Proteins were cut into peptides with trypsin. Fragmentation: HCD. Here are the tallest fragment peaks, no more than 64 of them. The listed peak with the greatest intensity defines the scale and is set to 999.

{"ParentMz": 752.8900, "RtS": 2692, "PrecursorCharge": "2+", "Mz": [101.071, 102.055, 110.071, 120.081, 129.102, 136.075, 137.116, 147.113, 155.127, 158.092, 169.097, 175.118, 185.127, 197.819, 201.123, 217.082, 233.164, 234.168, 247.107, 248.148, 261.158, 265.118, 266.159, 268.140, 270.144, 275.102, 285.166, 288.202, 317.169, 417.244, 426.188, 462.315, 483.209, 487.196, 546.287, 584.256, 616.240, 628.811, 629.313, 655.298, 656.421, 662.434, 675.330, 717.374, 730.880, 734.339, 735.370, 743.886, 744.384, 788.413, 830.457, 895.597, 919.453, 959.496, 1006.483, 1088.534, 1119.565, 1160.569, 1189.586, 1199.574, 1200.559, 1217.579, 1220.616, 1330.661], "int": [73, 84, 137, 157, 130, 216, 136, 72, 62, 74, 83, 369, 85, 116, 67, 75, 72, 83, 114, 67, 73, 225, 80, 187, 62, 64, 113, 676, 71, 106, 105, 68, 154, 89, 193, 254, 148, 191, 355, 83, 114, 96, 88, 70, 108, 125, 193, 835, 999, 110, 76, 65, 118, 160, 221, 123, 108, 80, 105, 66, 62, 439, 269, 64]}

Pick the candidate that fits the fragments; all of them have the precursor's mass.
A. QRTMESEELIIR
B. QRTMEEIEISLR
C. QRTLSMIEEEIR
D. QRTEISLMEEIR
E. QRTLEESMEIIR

C, peptide QRTLSMIEEEIR.

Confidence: confident, 99%
Fragment matches: 744.384 = p-NH3 2+; 743.886 = p-H2O 2+; 288.202 = y2; 1217.579 = b10; 175.118 = y1; 1220.616 = y10; 1006.483 = y8; 546.287 = y4; 268.140 = b2-NH3; 959.496 = b8; 1088.534 = b9; 919.453 = y7; 285.166 = b2; 788.413 = y6; 1119.565 = y9; 417.244 = y3; 1189.586 = a10; 675.330 = y5; 102.055 = E immonium; 830.457 = b7; 158.092 = y1-NH3; 101.071 = a1; 717.374 = b6; 201.123 = int. LS; 1199.574 = b10-H2O; 1330.661 = b11; 1200.559 = b10-NH3